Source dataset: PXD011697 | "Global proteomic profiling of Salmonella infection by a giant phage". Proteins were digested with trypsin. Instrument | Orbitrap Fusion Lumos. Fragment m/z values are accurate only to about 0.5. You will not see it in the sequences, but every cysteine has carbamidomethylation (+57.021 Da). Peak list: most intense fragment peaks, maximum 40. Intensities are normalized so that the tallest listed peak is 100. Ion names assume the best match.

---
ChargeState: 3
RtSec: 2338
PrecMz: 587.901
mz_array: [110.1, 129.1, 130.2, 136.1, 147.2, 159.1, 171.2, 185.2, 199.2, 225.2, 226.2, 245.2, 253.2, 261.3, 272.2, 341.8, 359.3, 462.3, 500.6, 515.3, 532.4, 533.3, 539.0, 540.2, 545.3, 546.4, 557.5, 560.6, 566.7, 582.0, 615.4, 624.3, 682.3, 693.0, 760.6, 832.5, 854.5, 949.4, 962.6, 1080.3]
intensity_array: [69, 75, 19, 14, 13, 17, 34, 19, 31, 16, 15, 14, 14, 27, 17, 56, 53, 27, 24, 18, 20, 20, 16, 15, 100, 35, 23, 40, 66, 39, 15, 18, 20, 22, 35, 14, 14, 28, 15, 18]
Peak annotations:
- 272.2: y2
- 359.3: y3
- 545.3: y4
- 682.3: y5
- 341.8: y5^2+
- 854.5: y7
- 624.3: y10^2+
- 693.0: y11^2+
- 462.3: y11^3+
- 539.0: y13^3+
- 515.3: b4
- 1080.3: b9
- 615.4: y10-H2O^2+
- 245.2: b2-H2O
- 582.0: precursor-H2O^3+
- 110.1: immonium H
- 136.1: immonium Y
- 159.1: immonium W
- 546.4: y4 isotope
Possible peptides:
#1 M[+15.9949]DDHETYGDHWSPR	99%
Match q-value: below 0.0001
Measured neutral mass: 1760.681 Da